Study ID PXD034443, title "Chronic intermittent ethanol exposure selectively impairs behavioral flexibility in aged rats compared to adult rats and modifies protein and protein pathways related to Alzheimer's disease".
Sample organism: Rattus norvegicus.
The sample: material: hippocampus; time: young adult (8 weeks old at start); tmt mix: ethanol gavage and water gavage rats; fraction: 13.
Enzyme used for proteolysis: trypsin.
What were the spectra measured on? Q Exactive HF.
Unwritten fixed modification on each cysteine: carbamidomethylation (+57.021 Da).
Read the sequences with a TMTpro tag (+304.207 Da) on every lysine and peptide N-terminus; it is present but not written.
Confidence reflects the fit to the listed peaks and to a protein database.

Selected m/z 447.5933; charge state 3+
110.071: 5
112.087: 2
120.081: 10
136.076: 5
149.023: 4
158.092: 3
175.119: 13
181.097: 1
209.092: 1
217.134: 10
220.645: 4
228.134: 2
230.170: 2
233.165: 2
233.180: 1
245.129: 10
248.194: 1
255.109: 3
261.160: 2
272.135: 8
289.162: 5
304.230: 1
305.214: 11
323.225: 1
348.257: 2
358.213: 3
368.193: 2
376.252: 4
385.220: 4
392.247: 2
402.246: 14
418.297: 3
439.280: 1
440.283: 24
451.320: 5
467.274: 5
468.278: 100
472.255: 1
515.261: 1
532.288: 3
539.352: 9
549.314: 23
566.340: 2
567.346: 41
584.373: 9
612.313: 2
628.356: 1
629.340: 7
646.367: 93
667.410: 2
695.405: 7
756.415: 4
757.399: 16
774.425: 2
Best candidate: YVQPFLNR
Match probability: 0.99
Mods: only the fixed ones | Cleavages seen: 7 of 7 | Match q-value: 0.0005 | From protein: GPI-anchor transamidase component PIGS (Pigs, Q5XI31) | Taxon: Rattus norvegicus | Precursor neutral mass: 1339.758 Da | Residues whose order the peaks leave open: none
Ions assigned:
112.087: Imm-R-NH3
120.081: Imm-F
136.076: Imm-Y
158.092: y1-NH3
175.119: y1
217.134: internal PF-CO
228.134: internal VQ
233.165: internal FL-CO
245.129: internal PF
261.160: internal FL
272.135: y2-NH3
289.162: y2
305.214: intact tag
358.213: internal PFL
385.220: y3-NH3
402.246: y3
440.283: a1
468.278: b1
472.255: internal VQPF
532.288: y4-NH3
539.352: a2
549.314: y4
567.346: b2
629.340: y5-NH3
646.367: y5
667.410: a3
695.405: b3
757.399: y6-NH3
774.425: y6